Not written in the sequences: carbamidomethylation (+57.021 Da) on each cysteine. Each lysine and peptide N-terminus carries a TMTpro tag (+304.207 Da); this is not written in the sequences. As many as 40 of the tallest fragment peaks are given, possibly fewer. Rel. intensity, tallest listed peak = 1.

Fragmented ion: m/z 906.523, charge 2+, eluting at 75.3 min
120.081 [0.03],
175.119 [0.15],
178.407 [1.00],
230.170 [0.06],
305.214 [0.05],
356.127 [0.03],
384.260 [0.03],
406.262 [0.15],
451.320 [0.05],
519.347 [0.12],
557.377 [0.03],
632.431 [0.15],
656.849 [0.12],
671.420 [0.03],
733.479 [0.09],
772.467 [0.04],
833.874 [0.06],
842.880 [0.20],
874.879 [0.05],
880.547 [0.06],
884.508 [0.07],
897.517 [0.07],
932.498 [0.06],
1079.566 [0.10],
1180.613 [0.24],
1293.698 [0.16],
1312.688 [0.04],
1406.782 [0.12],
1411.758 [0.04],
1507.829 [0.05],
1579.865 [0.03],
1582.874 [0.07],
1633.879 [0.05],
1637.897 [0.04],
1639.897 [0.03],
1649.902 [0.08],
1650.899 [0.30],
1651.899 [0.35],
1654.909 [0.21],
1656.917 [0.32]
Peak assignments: 175.119 -> y1 +R, 557.377 -> y5, 671.420 -> y6 +N, 772.467 -> y7 +T, 932.498 -> y8 +C, 1079.566 -> y9 +F, 1180.613 -> y10 +T, 1293.698 -> y11 +L, 1406.782 -> y12 +L, 406.262 -> b1 +T, 519.347 -> b2 +L, 632.431 -> b3 +L, 733.479 -> b4 +T, 880.547 -> b5 +F, 1312.688 -> b9, 1411.758 -> b10 +V, 384.260 -> y3-NH3, 897.517 -> prec-H2O^2, 120.081 -> immonium F, 305.214 -> intact tag
Putative peptide: TLLTFCTNGVLLR (99%)
Modified residues: only the fixed ones; Formula: C75[13C]7H139N19[15N]2O22S; Matched intensity: 36%; Bond coverage: 11 of 12; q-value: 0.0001; Observed mass: 1811.031 Da; Order not fixed by the main ion series: none

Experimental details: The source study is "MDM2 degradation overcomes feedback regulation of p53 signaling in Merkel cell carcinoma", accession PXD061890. Species sampled: Homo sapiens. The peptides come from proteins digested with trypsin. The measurements used Orbitrap Fusion Lumos as the mass spectrometer and HCD for fragmentation.